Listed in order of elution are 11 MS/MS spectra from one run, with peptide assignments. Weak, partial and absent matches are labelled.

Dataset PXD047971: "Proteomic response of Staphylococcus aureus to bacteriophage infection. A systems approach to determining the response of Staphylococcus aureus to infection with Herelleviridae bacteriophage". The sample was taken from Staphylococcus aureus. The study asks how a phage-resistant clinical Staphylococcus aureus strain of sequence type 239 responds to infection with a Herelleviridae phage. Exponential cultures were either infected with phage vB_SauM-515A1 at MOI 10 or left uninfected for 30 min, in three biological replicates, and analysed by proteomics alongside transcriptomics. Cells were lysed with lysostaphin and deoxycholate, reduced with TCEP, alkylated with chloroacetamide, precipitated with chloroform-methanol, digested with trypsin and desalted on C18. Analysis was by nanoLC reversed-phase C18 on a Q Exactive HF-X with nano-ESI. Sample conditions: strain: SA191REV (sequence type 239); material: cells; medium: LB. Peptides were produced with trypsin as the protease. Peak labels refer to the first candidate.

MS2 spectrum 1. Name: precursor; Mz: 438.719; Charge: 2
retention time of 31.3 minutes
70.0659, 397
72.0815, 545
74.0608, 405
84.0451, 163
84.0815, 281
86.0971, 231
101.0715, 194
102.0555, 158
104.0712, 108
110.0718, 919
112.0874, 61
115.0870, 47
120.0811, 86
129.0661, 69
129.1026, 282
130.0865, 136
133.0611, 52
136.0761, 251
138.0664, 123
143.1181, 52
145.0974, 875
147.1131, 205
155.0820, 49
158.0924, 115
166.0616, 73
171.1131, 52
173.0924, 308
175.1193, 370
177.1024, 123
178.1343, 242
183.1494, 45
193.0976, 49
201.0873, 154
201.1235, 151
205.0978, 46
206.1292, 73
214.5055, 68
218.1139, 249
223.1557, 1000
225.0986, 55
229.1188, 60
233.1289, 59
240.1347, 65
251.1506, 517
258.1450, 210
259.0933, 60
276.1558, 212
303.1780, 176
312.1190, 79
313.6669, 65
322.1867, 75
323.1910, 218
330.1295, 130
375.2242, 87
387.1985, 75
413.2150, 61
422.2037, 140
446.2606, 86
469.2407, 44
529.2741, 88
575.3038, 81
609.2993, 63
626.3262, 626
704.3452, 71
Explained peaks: y1 +K at 147.1131, y2 +E at 276.1558, y3 +V at 375.2242, y4 +A at 446.2606, y5 +E at 575.3038, y6 +E at 704.3452, b2 +TA at 173.0924, y1-H2O at 129.1026, y1-NH3 at 130.0865, y2-H2O at 258.1450, b2-H2O at 155.0820, a1 at 74.0608, a2 at 145.0974, int AEE-H2O at 312.1190, int AEE at 330.1295, imm V at 72.0815, imm E-H2O at 84.0451, imm K-NH3 at 84.0815, imm E at 102.0555
Candidates, best first: {"TAEEAVEK": 0.95}
Matched intensity: 36% | Bonds covered: 6 of 7

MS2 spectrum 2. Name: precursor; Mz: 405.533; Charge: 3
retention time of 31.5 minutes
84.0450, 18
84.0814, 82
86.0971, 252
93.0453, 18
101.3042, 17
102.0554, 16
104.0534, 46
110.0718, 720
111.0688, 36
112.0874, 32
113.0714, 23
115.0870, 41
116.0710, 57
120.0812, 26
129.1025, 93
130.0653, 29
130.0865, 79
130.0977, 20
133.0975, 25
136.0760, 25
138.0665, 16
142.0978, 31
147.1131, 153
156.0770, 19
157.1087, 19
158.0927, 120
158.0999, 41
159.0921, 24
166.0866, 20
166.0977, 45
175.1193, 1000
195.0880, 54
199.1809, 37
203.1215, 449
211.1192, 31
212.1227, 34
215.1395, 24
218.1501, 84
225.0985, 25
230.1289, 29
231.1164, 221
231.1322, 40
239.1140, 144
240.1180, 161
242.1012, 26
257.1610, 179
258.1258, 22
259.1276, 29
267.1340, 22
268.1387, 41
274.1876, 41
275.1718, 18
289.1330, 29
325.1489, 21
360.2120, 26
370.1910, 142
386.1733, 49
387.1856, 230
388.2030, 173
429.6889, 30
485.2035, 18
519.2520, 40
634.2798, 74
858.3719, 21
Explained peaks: y1 +R at 175.1193, y4 +DTQ at 519.2520, y5 +D at 634.2798, y6^2 +H at 386.1733, y7 +S at 858.3719, y7^2 at 429.6889, y1-H2O at 157.1087, y1-NH3 at 158.0927, y8-H2O^2 at 485.2035, a2 at 199.1809, int SH at 225.0985, imm E-H2O at 84.0450, imm L/I at 86.0971, imm E at 102.0554, imm H at 110.0718, imm R-NH3 at 112.0874
Candidates, best first: {"IIESHDDTQR at M+1": 0.99}
Matched intensity: 43% | Bonds covered: 5 of 9

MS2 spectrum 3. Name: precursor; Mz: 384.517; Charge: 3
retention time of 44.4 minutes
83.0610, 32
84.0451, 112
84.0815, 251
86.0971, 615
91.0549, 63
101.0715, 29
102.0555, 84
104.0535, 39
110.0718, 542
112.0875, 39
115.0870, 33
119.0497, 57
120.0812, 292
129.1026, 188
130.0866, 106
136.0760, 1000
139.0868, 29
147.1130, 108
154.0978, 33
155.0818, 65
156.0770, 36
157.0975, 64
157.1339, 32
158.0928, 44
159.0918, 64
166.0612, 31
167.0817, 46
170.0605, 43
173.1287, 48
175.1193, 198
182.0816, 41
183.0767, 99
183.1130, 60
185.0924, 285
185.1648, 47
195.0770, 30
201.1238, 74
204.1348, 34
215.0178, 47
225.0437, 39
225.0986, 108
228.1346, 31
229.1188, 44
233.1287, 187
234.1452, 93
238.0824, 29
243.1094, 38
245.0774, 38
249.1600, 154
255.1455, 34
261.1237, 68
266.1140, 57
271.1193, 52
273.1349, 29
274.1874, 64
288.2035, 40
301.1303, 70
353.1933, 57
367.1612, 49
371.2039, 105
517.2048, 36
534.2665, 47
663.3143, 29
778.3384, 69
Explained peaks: y1 +K at 147.1130, y2 +S at 234.1452, y3 +H at 371.2039, y4 +Y at 534.2665, y5 +E at 663.3143, y6 +D at 778.3384, b2 +PY at 261.1237, y1-H2O at 129.1026, y1-NH3 at 130.0866, y3-H2O at 353.1933, a2 at 233.1287, int LD-CO at 201.1238, int HS at 225.0986, int LD at 229.1188, int DE at 245.0774, int YH-CO at 273.1349, int YH at 301.1303, int EYHS at 517.2048, imm E-H2O at 84.0451, imm K-NH3 at 84.0815, imm L/I at 86.0971, imm E at 102.0555, imm H at 110.0718, imm Y at 136.0760
Candidates, best first: {"PYLDEYHSK": 0.98}
Matched intensity: 61% | Bonds covered: 7 of 8

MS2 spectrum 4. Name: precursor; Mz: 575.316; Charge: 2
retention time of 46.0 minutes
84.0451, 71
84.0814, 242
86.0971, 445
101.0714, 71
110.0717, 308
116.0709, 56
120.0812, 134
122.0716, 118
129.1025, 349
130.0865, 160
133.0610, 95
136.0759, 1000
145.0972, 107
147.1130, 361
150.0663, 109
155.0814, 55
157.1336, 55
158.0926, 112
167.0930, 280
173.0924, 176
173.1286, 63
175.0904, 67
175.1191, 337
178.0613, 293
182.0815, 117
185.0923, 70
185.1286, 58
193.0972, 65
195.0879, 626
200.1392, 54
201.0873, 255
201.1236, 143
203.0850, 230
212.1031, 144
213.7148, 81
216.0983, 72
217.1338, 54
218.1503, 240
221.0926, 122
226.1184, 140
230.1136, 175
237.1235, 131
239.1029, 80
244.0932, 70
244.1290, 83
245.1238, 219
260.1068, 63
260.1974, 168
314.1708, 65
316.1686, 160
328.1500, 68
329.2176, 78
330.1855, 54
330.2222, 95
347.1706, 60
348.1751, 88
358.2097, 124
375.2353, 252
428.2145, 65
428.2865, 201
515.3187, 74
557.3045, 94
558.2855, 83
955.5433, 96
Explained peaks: y1 +K at 147.1130, y2 +A at 218.1503, y4 +PL at 428.2865, y5 +S at 515.3187, y9 at 955.5433, b2 +GH at 195.0879, y1-H2O at 129.1025, y1-NH3 at 130.0865, y2-H2O at 200.1392, y2-NH3 at 201.1236, a2 at 167.0930, int PTE at 328.1500, imm E-H2O at 84.0451, imm K-NH3 at 84.0814, imm L/I at 86.0971, imm H at 110.0717
Candidates, best first: {"GHPTEISPLAK": 0.99}
Matched intensity: 37% | Bonds covered: 5 of 10

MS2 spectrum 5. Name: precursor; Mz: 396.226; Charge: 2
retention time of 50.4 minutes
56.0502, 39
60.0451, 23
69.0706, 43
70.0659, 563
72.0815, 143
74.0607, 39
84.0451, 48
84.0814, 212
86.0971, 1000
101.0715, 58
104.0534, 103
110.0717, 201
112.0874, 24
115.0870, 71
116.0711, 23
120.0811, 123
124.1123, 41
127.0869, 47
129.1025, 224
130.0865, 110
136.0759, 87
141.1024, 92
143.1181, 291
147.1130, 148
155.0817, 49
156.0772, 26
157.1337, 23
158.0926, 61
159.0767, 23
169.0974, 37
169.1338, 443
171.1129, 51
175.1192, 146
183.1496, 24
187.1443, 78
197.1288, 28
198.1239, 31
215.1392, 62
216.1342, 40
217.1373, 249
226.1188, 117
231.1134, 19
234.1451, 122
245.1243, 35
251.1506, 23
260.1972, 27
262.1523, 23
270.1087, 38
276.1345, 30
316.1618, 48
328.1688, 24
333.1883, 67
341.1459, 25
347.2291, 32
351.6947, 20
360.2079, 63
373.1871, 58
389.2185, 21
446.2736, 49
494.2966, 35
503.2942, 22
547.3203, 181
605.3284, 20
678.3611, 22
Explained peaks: y1 +R at 175.1192, y2 +S at 262.1523, y3 +A at 333.1883, y4 +L at 446.2736, y5 +T at 547.3203, y6 +M at 678.3611, y1-NH3 at 158.0926, y2-NH3 at 245.1243, y3-NH3 at 316.1618, b3-H2O at 328.1688, a2 at 217.1373, imm S at 60.0451, imm T at 74.0607, imm L/I at 86.0971, imm M at 104.0534, imm R-NH3 at 112.0874
Candidates, best first: {"IMTLASR": 0.95}
Matched intensity: 34% | Bonds covered: 6 of 6

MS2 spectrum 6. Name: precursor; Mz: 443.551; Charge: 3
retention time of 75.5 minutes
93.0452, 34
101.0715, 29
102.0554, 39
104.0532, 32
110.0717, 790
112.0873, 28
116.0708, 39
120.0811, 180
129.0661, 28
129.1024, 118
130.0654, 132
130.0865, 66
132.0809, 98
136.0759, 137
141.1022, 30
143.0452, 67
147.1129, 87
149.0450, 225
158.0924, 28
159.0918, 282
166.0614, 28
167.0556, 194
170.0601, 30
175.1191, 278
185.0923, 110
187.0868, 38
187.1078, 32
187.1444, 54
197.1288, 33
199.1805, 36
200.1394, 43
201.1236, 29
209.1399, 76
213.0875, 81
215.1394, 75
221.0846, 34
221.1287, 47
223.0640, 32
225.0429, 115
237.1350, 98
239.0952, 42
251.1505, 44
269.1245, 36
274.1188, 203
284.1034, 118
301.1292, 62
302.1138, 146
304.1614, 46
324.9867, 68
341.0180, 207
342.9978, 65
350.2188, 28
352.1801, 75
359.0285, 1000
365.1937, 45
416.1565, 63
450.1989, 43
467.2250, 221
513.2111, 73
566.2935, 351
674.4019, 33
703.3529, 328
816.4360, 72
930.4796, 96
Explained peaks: y1 +R at 175.1191, y2 +E at 304.1614, y3 +Y at 467.2250, y4 +V at 566.2935, y5 +H at 703.3529, y5^2 at 352.1801, y6 +I at 816.4360, y7 +N at 930.4796, b2 +PD at 213.0875, b4 +WN at 513.2111, y1-NH3 at 158.0924, y3-NH3 at 450.1989, a2 at 185.0923, int HV-CO at 209.1399, int HV at 237.1350, int IH at 251.1505, int DW-CO at 274.1188, int WN at 301.1292, int DW at 302.1138, int IHV at 350.2188, int NIH at 365.1937, int DWN at 416.1565, imm E at 102.0554, imm H at 110.0717, imm R-NH3 at 112.0873, imm Y at 136.0759, imm W at 159.0918
Candidates, best first: {"PDWNIHVYER": 0.99}
Matched intensity: 52% | Bonds covered: 8 of 9

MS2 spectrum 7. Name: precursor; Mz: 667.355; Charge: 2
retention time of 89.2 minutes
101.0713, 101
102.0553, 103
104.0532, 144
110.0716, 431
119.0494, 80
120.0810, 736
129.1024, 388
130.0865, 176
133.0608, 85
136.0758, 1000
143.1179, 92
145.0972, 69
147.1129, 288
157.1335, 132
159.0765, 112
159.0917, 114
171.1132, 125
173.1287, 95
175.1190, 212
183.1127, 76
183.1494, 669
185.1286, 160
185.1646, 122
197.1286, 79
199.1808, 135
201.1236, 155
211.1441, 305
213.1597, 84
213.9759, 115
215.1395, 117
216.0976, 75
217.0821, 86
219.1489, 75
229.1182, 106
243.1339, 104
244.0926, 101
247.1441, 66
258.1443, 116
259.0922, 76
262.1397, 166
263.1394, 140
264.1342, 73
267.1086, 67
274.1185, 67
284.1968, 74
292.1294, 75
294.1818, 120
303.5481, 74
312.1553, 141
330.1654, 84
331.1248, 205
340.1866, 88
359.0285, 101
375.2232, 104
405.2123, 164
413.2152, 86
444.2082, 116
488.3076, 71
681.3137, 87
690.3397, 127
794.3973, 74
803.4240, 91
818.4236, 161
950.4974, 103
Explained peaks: y1 +K at 147.1129, y2 +F at 294.1818, y5 +EEE at 681.3137, y6 +I at 794.3973, b2 +PI at 211.1441, b3 +E at 340.1866, y1-H2O at 129.1024, y1-NH3 at 130.0865, y3-H2O at 405.2123, a2 at 183.1494, int IES-H2O at 312.1553, int IES at 330.1654, imm E at 102.0553, imm F at 120.0810
Candidates, best first: {"PIESIIEEEFK": 0.90}
Matched intensity: 34% | Bonds covered: 6 of 10

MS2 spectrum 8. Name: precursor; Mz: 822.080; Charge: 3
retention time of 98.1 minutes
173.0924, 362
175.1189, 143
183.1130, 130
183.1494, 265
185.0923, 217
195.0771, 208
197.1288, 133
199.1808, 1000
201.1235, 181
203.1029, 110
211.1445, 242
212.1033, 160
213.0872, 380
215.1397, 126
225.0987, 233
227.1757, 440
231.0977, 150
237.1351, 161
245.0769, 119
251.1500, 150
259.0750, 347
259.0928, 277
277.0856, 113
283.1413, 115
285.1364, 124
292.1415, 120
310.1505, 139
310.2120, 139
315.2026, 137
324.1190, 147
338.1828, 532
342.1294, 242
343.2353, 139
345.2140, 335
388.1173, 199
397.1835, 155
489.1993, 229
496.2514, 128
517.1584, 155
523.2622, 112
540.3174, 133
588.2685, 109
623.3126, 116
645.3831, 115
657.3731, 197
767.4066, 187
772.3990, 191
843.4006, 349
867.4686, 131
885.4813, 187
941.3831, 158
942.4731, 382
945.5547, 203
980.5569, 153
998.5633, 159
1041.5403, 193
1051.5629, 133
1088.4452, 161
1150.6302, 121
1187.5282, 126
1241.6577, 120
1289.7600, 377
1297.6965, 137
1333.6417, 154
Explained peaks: y2 +PG at 173.0924, y3 +H at 310.1505, y4 +S at 397.1835, y5 +V at 496.2514, y8 +SAI at 767.4066, y11 +GNI at 1051.5629, y12 +V at 1150.6302, y13 +F at 1297.6965, b2 +IL at 227.1757, y3-H2O at 292.1415, b3-H2O at 310.2120, a2 at 199.1808
Candidates, best first: {"ILTTEDEDIHFVGNISAIVSHPG": 0.90}
Matched intensity: 23% | Bonds covered: 9 of 22

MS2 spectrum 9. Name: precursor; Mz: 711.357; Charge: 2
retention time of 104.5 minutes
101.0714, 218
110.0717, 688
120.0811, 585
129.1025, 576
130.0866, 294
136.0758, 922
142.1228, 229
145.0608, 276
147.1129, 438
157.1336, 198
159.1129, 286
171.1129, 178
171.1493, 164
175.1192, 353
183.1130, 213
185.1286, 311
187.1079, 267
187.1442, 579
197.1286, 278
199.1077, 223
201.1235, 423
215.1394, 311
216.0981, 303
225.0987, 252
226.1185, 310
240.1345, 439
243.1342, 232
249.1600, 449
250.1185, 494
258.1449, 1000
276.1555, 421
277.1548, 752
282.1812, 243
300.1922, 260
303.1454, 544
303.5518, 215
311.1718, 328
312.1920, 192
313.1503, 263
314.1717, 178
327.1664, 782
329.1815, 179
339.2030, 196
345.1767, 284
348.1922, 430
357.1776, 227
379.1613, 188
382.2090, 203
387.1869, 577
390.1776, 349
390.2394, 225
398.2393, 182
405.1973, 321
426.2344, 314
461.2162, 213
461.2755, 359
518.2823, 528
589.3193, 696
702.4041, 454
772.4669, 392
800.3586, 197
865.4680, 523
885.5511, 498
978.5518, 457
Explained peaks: y2 +HF at 303.1454, y3 +S at 390.1776, y4 +A at 461.2162, b2 +IT at 215.1394, b3 +N at 329.1815, y7-NH3 at 800.3586, b2-H2O at 197.1286, b3-H2O at 311.1718, a2 at 187.1442, int IQD at 357.1776, int TNY at 379.1613, int DLAS at 387.1869, imm Q at 101.0714, imm H at 110.0717, imm F at 120.0811, imm Y at 136.0758
Candidates, best first: {"ITNYIQDLASHF": 0.80}

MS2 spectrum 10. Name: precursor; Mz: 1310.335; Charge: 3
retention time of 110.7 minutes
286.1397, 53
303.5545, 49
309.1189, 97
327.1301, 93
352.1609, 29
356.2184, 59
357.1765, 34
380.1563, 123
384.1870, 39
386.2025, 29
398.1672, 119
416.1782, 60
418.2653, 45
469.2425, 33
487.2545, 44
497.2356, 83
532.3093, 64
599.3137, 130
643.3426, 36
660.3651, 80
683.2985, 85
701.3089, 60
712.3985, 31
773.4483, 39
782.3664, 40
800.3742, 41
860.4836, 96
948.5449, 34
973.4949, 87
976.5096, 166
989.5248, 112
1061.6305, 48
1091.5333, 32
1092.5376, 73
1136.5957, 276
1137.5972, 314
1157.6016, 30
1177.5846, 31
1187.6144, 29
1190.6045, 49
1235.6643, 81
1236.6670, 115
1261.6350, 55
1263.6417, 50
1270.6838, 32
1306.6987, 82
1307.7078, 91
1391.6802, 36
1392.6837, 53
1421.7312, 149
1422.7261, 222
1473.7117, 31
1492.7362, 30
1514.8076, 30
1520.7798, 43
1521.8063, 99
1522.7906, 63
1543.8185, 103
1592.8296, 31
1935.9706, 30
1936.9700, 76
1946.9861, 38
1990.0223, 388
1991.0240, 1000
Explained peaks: y10 at 1157.6016, y11 +I at 1270.6838, y23-H2O^2 at 1261.6350, b6-NH3^2 at 357.1765
Candidates, best first: {"KIDEIMNVLESNANSEVFELHGSVIDEPVEIQSIK at M+3": 0.45, "DTMAHIHDIQPMPTLLMYGTKDLIVDTRAIDEFK": 0.15, "KIDEIMNVLESN[+0.9840]ANSEVFELHGSVIDEPVEIQSIK at M+2": 0.05, "KIDEIMNVLESNAN[+0.9840]SEVFELHGSVIDEPVEIQSIK at M+2": 0.05}

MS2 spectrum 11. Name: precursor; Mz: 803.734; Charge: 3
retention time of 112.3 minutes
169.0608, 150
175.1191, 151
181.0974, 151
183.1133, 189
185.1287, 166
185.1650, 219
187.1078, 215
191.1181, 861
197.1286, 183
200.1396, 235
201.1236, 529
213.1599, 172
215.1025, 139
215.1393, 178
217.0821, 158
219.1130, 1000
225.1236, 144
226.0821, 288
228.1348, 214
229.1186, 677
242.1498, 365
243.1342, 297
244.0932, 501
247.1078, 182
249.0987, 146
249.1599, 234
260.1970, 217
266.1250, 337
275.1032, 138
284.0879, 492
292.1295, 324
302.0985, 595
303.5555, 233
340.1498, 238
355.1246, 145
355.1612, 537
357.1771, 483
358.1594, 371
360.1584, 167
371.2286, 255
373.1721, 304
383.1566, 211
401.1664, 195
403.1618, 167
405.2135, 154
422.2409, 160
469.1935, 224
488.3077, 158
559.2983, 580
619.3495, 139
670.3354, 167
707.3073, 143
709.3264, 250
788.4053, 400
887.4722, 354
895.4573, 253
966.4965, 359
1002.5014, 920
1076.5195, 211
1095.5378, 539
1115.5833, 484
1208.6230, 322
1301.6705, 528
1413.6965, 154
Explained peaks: y3 +QFK at 422.2409, y4 +H at 559.2983, y6 +TQ at 788.4053, y7 +V at 887.4722, y8 +D at 1002.5014, y9 +I at 1115.5833, y10 +W at 1301.6705, b2 +FA at 219.1130, y3-NH3 at 405.2135, y5-NH3 at 670.3354, a2 at 191.1181, int DLE-H2O at 340.1498, int LQD at 357.1771, int DLE at 358.1594
Candidates, best first: {"FALQDLEYQWIDVTQHQFK": 0.90}
Matched intensity: 34% | Bonds covered: 8 of 18